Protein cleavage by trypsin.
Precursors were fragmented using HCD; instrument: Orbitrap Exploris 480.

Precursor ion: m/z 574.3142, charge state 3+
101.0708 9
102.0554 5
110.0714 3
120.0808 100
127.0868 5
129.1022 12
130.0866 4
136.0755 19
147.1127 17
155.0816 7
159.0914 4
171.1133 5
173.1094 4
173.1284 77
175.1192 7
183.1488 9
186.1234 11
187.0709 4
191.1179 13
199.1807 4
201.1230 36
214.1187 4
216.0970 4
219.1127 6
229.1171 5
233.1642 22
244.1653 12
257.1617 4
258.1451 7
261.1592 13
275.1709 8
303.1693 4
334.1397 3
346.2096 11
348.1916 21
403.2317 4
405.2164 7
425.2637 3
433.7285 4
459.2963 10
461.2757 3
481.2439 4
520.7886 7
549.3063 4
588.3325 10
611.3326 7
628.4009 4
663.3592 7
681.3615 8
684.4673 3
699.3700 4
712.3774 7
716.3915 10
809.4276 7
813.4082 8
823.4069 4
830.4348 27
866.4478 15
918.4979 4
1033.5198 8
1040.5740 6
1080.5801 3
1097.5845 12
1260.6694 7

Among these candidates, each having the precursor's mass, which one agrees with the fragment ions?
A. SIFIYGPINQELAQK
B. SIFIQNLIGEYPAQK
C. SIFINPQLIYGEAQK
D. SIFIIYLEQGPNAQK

Option A. Matches among the b and y ions: 16 for A, 7 for B, 7 for C and 7 for D.

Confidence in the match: 0.99
Assigned peaks:
147.1127	y1+
275.1709	y2+
346.2096	y3+
459.2963	y4+
588.3325	y5+
716.3915	y6+
830.4348	y7+
1040.5740	y9+
520.7886	y9++
1097.5845	y10+
549.3063	y10++
1260.6694	y11+
201.1230	b2+
348.1916	b3+
461.2757	b4+
681.3615	b6+
129.1022	y1-H2O+
130.0866	y1-NH3+
257.1617	y2-H2O+
258.1451	y2-NH3+
699.3700	y6-NH3+
813.4082	y7-NH3+
1080.5801	y10-NH3+
663.3592	b6-H2O+
173.1284	a2+
127.0868	internal GP-CO
155.0816	internal GP
233.1642	internal IF-CO
261.1592	internal IF
481.2439	internal FIYG
101.0708	immonium Q
102.0554	immonium E
120.0808	immonium F
136.0755	immonium Y